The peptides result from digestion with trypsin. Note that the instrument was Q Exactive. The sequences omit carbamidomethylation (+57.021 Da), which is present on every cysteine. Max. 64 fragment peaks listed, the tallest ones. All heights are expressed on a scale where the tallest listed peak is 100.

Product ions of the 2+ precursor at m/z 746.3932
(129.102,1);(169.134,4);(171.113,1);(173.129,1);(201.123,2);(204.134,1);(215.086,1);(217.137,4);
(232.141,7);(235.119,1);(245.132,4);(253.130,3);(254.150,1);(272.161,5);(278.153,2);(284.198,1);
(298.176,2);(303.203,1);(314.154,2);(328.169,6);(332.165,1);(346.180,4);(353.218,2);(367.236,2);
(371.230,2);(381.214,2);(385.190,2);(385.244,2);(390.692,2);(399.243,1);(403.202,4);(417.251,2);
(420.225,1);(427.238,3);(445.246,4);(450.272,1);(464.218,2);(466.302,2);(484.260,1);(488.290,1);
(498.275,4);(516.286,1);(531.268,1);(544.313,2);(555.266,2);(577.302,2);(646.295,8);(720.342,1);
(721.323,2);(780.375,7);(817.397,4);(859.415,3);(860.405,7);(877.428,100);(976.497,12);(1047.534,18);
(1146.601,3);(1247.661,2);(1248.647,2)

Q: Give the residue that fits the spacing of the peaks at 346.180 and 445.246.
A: The gap amounts to 99.066; the matching residue is valine (V) at residue mass 99.068.

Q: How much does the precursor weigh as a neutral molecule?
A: From (m/z − 1.00728) × 2 we get 1490.772 Da.

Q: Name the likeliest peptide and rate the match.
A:
1. LMTVAVPPQHADGR - 0.99

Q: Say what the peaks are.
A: 232.141 is y(2); 555.266 is y(5); 780.375 is y(7); 390.692 is y(7)(2+); 877.428 is y(8); 976.497 is y(9); 1047.534 is y(10); 1146.601 is y(11); 1247.661 is y(12); 245.132 is b(2); 346.180 is b(3); 445.246 is b(4); 516.286 is b(5); 859.415 is y(8)-H2O; 860.405 is y(8)-NH3; 328.169 is b(3)-H2O; 427.238 is b(4)-H2O; 498.275 is b(5)-H2O; 217.137 is a(2); 417.251 is a(4); 488.290 is a(5); 171.113 is internal-VA; 173.129 is internal-TV-CO; 201.123 is internal-TV; 254.150 is internal-TVA-H2O; 272.161 is internal-TVA; 314.154 is internal-MTV-H2O; 332.165 is internal-MTV; 367.236 is internal-VAVP; 371.230 is internal-TVAV; 403.202 is internal-MTVA; 531.268 is internal-PPQHA; 646.295 is internal-PPQHAD

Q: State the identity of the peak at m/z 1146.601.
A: The m/z 1146.601 peak is y(11), meaning the last 11 residues (VAVPPQHADGR), charge 1+.